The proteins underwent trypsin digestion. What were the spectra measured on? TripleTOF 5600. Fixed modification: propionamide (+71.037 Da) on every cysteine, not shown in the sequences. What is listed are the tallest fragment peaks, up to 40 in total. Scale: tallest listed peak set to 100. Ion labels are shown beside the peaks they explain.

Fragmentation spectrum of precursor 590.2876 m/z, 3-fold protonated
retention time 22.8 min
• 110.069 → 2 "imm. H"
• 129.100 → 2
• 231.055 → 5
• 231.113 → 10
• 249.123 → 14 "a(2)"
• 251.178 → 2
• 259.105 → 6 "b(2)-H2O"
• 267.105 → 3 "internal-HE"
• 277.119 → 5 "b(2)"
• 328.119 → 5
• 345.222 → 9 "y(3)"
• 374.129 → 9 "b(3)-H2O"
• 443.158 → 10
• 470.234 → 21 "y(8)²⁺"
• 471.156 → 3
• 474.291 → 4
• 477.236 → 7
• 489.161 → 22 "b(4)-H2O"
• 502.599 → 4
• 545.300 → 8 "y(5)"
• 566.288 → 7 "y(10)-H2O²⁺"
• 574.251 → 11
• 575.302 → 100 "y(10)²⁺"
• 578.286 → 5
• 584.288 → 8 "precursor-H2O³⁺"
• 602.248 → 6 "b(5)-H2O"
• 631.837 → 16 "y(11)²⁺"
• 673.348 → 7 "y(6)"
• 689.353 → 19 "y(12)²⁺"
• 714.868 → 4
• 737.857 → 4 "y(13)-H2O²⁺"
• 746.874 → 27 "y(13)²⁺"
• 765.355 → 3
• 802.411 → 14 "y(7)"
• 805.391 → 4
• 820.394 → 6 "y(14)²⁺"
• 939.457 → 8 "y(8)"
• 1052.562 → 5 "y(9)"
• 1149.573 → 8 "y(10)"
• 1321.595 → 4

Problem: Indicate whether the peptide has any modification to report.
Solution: No, nothing to report.

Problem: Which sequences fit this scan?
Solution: EFDDLPLHEQAEAVR, almost certain